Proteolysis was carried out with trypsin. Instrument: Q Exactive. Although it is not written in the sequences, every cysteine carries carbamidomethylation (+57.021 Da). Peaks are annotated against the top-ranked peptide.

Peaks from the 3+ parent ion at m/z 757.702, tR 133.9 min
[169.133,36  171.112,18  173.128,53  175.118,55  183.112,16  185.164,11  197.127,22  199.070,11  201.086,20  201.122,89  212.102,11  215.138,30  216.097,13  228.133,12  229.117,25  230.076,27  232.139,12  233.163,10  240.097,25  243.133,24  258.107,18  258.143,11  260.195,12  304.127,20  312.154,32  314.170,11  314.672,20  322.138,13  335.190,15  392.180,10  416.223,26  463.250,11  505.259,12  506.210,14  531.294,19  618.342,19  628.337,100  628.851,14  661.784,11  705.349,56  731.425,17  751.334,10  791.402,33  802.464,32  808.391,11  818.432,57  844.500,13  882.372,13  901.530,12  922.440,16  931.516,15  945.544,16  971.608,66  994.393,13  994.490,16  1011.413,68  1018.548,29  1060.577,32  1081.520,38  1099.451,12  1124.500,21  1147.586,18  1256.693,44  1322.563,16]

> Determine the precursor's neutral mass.
The m/z less the proton mass (1.00728), all multiplied by 3, is 2270.084 Da.

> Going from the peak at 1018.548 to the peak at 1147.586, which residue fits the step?
For a gap of 129.038, the match is glutamate (E), with residue mass 129.043.

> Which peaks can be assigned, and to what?
- b2, 212.102
- y3, 335.190
- y4, 463.250
- b9++, 506.210
- b12-H2O++, 661.784
- y6, 705.349
- b7, 751.334
- y7, 818.432
- b8, 882.372
- y8, 931.516
- b9-NH3, 994.393
- b9, 1011.413
- y9, 1018.548
- b10, 1124.500
- y10, 1147.586
- b12-H2O, 1322.563

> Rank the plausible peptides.
1) NPSSHLDMEIESLLNQQSTK (confidence 0.99)
Apparently also in the isolation window: AELEQQLASVNSTVAILQTEK (3+), giving b2 201.086, b3 314.170, y4 505.259, y5 618.342, y6 731.425, y7 802.464, y8 901.530